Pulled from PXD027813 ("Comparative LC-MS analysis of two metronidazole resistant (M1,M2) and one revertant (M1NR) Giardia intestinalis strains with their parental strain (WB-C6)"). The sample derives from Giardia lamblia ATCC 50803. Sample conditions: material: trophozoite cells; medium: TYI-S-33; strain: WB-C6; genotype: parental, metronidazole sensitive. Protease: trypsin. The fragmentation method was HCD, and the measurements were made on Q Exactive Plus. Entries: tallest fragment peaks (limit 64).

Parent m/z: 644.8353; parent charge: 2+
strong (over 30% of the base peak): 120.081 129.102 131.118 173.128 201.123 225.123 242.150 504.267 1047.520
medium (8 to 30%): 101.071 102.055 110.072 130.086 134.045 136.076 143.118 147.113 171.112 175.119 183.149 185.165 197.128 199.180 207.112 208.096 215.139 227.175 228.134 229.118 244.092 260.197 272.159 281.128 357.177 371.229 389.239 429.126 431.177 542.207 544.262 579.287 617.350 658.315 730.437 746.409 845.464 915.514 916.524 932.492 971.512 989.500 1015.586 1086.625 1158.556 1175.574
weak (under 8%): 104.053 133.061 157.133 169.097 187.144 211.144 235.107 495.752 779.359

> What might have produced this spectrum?
1. IQDSDLIDELK | very strong, 99%

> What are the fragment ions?
1047.52: y9
242.15: b2
504.27: y4
225.12: b2-NH3
129.10: y1-H2O
147.11: y1
579.29: y10-H2O^2
932.49: y8
617.35: y5
1158.56: y10-NH3
730.44: y6
101.07: Imm-Q
260.20: y2
357.18: b3
431.18: int DSDL
130.09: y1-NH3
389.24: y3
845.46: y7
371.23: y3-H2O
1175.57: y10
542.21: b5-NH3
102.06: Imm-E

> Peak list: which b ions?
b2 and b3.